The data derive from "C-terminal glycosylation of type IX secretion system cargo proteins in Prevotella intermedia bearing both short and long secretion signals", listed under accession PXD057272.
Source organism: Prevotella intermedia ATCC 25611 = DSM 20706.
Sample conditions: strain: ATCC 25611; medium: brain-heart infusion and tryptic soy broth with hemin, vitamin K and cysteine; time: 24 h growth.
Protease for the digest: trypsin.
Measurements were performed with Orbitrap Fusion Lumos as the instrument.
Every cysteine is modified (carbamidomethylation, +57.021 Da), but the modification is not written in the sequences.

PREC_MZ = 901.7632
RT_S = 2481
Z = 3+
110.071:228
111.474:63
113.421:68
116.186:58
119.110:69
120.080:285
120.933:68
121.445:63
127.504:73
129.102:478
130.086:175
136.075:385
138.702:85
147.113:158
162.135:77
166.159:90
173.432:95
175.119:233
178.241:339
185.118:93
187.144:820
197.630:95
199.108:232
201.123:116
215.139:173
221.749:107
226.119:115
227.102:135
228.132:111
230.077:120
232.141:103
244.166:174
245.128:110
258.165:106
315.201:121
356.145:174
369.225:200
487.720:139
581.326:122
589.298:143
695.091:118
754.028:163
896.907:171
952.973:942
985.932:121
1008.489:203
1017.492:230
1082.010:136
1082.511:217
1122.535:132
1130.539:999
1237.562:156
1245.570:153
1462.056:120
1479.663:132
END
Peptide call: TINDPEEPTFENTLIREDEVEGR [90%]
Mods: none
Molecular formula: C114H179N31O45
Calculated mass: 2702.2671 Da
Precursor error: +0.2 ppm
Backbone bonds with an ion: 8 of 22
Precursor neutral mass: 2702.268 Da
Marked peaks: y19^2 (1130.539) | y16^2 (952.973) | a2 (187.144) | imm(F) (120.080) | y1 (175.119) | PT internal (199.108) | y17^2 (1017.492) | y18^2 M+1 (1082.511) | y17-H2O^2 (1008.489) | PEE internal (356.145) | b2 (215.139) | y5 (589.298) | y18^2 (1082.010) | PE internal (227.102) | ND internal (230.077) | IN internal (228.132) | y2 (232.141)